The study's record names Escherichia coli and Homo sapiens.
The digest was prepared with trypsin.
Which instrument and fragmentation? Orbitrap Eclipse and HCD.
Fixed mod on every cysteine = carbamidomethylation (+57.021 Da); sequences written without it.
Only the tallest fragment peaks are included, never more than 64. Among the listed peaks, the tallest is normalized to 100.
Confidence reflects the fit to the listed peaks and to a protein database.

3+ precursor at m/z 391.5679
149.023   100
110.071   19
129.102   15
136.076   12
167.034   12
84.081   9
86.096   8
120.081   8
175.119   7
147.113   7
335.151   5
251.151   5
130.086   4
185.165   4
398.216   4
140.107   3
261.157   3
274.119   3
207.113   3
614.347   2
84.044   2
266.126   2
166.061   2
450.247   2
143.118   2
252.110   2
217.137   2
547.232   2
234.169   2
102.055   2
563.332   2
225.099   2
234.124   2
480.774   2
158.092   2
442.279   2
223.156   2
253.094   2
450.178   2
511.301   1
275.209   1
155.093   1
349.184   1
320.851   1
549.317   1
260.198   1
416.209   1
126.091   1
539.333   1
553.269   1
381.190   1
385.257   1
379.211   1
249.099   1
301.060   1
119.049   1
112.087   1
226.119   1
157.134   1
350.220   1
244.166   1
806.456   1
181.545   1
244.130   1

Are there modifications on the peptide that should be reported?
The answer is no.

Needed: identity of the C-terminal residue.
The residue is lysine (K).

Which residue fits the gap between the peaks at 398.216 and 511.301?
The gap equals 113.085 and corresponds to leucine or isoleucine (L/I), which has a residue mass of 113.084.

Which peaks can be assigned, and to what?
- 147.113: y1 +K
- 261.157: y2 +N
- 398.216: y3 +H
- 511.301: y4 +L
- 480.774: y8^2
- 320.851: y8^3
- 350.220: b3 +VLH
- 549.317: b5 +QA
- 129.102: y1-18
- 130.086: y1-17
- 244.130: y2-17
- 381.190: y3-17
- 806.456: y7-17
- 185.165: a2
- 84.044: imm(Q-17)
- 84.081: imm(K-17)
- 86.096: imm(L/I)
- 110.071: imm(H)

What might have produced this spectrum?
#1 VLHQALLHNK 0.99